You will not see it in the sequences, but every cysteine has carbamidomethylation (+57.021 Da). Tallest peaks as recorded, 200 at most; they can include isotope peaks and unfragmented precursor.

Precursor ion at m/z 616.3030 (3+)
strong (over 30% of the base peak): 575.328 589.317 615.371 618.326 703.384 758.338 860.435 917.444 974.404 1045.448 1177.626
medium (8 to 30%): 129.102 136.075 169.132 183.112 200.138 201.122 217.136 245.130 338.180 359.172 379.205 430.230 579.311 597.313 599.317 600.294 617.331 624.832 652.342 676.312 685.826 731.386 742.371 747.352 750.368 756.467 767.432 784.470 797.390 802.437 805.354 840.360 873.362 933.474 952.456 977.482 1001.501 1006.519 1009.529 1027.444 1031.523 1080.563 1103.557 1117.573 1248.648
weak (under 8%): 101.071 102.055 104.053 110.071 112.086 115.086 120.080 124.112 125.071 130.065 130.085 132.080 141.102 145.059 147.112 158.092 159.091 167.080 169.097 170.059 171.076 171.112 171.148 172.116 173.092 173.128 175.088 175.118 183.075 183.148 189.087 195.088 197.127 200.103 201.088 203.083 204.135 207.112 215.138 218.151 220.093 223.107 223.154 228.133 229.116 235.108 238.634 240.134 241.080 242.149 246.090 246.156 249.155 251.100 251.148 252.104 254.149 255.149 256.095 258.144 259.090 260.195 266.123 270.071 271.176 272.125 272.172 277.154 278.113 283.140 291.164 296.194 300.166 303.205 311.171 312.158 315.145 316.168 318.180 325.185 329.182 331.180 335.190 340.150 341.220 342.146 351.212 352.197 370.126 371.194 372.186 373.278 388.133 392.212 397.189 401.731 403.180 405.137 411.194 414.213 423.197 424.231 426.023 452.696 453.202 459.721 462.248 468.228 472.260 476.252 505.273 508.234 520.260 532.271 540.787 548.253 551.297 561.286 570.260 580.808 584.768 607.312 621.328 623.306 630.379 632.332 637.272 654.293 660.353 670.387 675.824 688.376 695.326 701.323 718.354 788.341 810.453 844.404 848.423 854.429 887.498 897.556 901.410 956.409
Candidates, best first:
#1 HGALPVQVATDGTFDYR - 0.99
PTMs: none; Formula: C82H123N23O26; Calculated mass: 1845.9010 Da; Explained intensity: 21%; Bonds covered: 14 of 16; From protein: 4-hydroxy-3-methylbut-2-en-1-yl diphosphate synthase (ferredoxin), chloroplastic (PPAR00522_LOCUS323, A0A7S0ULX5); Protein positions: 344-360; Order not shown by the fragments: H1-G2, T13-F14
Peak assignments: 175.118 -> y(1), 338.180 -> y(2), 453.202 -> y(3), 701.323 -> y(5), 758.338 -> y(6), 873.362 -> y(7), 974.404 -> y(8), 1045.448 -> y(9), 195.088 -> b(2), 266.123 -> b(3), 379.205 -> b(4), 476.252 -> b(5), 238.634 -> b(5) 2+, 575.328 -> b(6), 703.384 -> b(7), 352.197 -> b(7) 2+, 802.437 -> b(8), 401.731 -> b(8) 2+, 158.092 -> y(1)-NH3, 956.409 -> y(8)-H2O, 1027.444 -> y(9)-H2O, 351.212 -> a(4), 242.149 -> int GAL, 325.185 -> int PVQ, 101.071 -> Imm-Q, 110.071 -> Imm-H, 112.086 -> Imm-R-NH3, 120.080 -> Imm-F, 136.075 -> Imm-Y

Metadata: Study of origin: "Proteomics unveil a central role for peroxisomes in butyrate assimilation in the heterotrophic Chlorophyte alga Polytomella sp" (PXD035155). Sample source (organism): Polytomella sp. SAG 198.80. Sample details: strain: SAG 198.80; material: cells; medium: HAP medium with acetate (1 gC/L); time: exponential growth phase. Digested with trypsin. Mass spectrometer used: Q Exactive HF.